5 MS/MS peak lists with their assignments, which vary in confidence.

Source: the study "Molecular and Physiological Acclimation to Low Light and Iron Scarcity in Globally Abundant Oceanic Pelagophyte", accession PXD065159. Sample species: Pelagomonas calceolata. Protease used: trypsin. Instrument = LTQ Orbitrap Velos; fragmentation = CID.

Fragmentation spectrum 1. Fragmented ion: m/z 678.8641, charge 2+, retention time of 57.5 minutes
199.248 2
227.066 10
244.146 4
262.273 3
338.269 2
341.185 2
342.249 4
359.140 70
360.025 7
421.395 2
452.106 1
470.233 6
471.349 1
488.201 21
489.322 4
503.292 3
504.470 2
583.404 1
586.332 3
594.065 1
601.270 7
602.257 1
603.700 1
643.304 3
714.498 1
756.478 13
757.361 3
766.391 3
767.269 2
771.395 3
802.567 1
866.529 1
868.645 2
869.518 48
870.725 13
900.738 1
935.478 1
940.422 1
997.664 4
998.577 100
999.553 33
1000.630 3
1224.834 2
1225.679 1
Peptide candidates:
#1 [+229.1629]-EGGLGLIEPEN: 90%
Modified residues: a TMT 6/10/11-plex tag on the N-terminus | Molecular formula: C56[13C]4H98N13[15N]O21
Labelled peaks: 998.577 -> b(8) | 869.518 -> b(7) | 488.201 -> y(4) | 601.270 -> y(5) | 586.332 -> b(4) | 771.395 -> y(7)

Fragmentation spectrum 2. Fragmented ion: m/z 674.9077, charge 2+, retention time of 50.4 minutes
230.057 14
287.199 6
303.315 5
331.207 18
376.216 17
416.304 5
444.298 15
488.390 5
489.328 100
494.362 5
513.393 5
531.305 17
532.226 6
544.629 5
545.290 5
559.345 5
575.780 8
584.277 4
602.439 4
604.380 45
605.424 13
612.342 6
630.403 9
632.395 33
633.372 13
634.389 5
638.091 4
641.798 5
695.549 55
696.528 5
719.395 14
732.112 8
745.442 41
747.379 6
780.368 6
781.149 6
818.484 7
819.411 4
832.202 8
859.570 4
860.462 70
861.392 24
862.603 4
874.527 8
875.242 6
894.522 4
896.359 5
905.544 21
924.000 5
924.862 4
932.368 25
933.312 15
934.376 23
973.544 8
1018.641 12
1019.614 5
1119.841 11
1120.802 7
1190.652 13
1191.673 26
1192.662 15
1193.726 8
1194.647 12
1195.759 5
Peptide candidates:
#1 [+229.1629]-TISVDDLK[+229.1629]: 99%
Modified residues: a TMT 6/10/11-plex tag on the N-terminus and a TMT 6/10/11-plex tag on K8 | Molecular formula: C54[13C]8H107N11[15N]2O19
Labelled peaks: 860.462 -> b(6) | 604.380 -> y(3) | 745.442 -> b(5) | 905.544 -> y(6) | 331.207 -> b(1) | 444.298 -> b(2) | 719.395 -> y(4) | 630.403 -> b(4) | 973.544 -> b(7) | 818.484 -> y(5) | 416.304 -> a(2)

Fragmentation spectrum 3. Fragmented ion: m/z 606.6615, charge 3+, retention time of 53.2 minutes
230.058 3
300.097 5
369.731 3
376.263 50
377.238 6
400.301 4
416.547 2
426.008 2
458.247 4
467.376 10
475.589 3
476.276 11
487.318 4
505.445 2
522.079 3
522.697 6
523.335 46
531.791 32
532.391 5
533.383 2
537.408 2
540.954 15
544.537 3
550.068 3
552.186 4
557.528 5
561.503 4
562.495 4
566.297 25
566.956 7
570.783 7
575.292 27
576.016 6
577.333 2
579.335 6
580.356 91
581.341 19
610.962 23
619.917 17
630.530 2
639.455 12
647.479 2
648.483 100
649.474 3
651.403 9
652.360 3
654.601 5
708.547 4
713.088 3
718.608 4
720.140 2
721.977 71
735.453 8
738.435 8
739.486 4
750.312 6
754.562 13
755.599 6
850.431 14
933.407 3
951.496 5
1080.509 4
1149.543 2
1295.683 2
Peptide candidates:
#1 [+229.1629]-GISTFDTESAGFK[+229.1629]: 99%
Modified residues: a TMT 6/10/11-plex tag on the N-terminus and a TMT 6/10/11-plex tag on K13 | Molecular formula: C76[13C]8H130N16[15N]2O26
Labelled peaks: 580.356 -> y(3) | 376.263 -> y(1) | 523.335 -> y(2) | 850.431 -> b(6) | 651.403 -> y(4) | 735.453 -> b(5) | 738.435 -> y(5) | 951.496 -> b(7) | 1080.509 -> b(8) | 487.318 -> b(3) | 369.731 -> y(5)++ | 1149.543 -> b(9)-H2O | 1295.683 -> b(11)

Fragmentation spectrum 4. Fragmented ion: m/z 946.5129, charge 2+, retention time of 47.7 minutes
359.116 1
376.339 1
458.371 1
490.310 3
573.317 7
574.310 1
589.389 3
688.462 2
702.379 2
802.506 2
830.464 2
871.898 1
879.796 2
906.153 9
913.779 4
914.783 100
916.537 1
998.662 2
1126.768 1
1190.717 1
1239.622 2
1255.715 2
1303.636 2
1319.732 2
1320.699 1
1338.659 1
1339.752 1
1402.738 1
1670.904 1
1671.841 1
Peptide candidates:
#1 [+229.1629]-EVDEQM[+15.9949]LNVVNK[+229.1629]: 90%
Modified residues: a TMT 6/10/11-plex tag on the N-terminus, oxidation on M6 and a TMT 6/10/11-plex tag on K12 | Molecular formula: C75[13C]8H140N18[15N]2O27S
Labelled peaks: 573.317 -> b(3) | 589.389 -> y(3) | 490.310 -> y(2) | 702.379 -> b(4) | 802.506 -> y(5) | 1319.732 -> y(9) | 1303.636 -> b(9) | 688.462 -> y(4) | 1190.717 -> y(8) | 1402.738 -> b(10)

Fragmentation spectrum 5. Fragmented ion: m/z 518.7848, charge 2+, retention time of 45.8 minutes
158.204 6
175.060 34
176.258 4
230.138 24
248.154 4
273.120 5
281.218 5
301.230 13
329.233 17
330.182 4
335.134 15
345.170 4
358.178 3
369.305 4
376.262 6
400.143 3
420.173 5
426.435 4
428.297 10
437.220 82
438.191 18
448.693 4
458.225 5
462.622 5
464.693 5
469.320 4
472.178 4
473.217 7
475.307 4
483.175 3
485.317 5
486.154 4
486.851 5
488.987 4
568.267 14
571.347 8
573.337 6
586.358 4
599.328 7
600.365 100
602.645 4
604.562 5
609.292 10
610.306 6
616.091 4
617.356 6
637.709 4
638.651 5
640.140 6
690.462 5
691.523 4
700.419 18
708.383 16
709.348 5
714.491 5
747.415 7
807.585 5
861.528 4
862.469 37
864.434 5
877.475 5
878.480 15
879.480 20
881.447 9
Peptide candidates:
#1 [+229.1629]-VVGDFDR: 80%
Labelled peaks: 600.365 -> b(4) | 437.220 -> y(3) | 862.469 -> b(6) | 329.233 -> b(1) | 301.230 -> a(1) | 428.297 -> b(2) | 747.415 -> b(5) | 273.120 -> y(2)-NH3 | 485.317 -> b(3) | 420.173 -> y(3)-NH3